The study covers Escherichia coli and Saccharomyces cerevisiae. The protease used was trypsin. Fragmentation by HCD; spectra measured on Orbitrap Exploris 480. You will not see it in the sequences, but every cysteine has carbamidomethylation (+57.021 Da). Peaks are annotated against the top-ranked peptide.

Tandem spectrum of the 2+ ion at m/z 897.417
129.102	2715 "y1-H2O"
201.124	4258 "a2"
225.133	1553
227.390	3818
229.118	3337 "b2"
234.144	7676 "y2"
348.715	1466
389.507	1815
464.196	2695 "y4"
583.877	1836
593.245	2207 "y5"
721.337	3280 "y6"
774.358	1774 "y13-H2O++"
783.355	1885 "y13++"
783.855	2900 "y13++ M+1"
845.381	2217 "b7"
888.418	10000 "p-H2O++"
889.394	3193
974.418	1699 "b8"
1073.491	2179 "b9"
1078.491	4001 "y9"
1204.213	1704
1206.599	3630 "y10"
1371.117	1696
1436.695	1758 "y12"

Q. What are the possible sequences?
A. EVETEKEEVKEDDSK (0.99)

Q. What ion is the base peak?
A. Assignment for m/z 888.418: p-H2O++, i.e. the whole peptide after loss of water.

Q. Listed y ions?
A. y2, y4, y5, y6, y9, y10, y12 and y13.